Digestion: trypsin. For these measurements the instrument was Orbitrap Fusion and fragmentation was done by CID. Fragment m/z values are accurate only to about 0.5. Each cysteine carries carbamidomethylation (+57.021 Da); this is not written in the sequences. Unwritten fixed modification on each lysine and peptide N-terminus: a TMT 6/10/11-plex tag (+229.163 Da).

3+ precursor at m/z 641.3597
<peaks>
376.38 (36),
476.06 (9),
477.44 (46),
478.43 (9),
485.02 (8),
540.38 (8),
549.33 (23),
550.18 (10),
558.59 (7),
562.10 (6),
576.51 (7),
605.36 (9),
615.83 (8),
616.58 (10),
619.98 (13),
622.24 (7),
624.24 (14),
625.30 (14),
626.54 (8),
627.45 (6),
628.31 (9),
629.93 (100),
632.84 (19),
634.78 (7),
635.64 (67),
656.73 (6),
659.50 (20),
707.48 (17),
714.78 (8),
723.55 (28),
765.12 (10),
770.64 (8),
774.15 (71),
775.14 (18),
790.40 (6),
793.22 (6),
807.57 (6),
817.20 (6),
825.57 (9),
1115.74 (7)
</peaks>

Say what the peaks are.
376.38 -> y1 +K | 477.44 -> y2 +T | 605.36 -> y3 +Q | 807.57 -> y5 +DS | 656.73 -> b4 | 770.64 -> b5 +N | 485.02 -> b7++ +PT | 1115.74 -> b8 +F | 558.59 -> b8++ | 615.83 -> b9++ +D | 659.50 -> b10++ +S | 723.55 -> b11++ +Q | 774.15 -> b12++ +T | 790.40 -> y5-NH3 | 476.06 -> b7-H2O++ | 549.33 -> b8-H2O++ | 765.12 -> b12-H2O++ | 635.64 -> parent-H2O+++ | 478.43 -> y2 isotope

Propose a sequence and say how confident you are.
ALIENPTFDSQTK (confidence 99%)

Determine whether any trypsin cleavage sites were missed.
Missed cleavages: none.